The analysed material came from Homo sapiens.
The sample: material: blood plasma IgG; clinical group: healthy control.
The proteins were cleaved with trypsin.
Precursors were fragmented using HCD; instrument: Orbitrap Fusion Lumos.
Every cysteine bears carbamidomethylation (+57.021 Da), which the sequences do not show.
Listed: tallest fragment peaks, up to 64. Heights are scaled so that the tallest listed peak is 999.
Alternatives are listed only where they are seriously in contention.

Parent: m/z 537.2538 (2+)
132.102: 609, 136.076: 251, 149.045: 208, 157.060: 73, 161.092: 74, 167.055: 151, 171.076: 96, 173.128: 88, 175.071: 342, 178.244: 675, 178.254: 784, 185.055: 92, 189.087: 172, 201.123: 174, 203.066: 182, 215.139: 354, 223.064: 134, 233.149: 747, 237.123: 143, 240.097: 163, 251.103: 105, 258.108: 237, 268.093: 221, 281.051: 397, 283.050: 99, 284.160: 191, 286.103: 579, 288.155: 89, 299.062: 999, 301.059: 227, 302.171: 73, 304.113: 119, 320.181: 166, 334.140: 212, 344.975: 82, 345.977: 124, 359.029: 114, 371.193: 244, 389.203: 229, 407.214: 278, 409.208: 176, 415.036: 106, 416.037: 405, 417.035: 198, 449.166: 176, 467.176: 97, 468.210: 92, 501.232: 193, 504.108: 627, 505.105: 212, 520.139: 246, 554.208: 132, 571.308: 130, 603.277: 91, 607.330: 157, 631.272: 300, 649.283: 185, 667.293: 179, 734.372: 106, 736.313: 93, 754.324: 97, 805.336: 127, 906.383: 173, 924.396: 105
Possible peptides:
1) DSTYSLSSTL (confidence 99%)
Modifications: none
Formula: C45H72N10O20
Calculated monoisotopic mass: 1072.4924 Da
Mass error: +0.6 ppm
Explained intensity: 36%
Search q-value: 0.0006
Peptide ends: one end was not made by the enzyme
Stretches of unproven order: D1-S2
Ion assignments: 233.149 is y2, 132.102 is y1, 286.103 is b3-H2O, 215.139 is y2-H2O, 175.071 is a2, 407.214 is y4, 136.076 is immonium Y, 389.203 is y4-H2O, 649.283 is b6-H2O, 203.066 is b2, 667.293 is b6, 449.166 is b4-H2O, 320.181 is y3, 607.330 is y6, 554.208 is b5, 304.113 is b3, 924.396 is b9-H2O, 467.176 is b4, 754.324 is b7, 736.313 is b7-H2O, 185.055 is b2-H2O, 288.155 is int. SLS, 302.171 is y3-H2O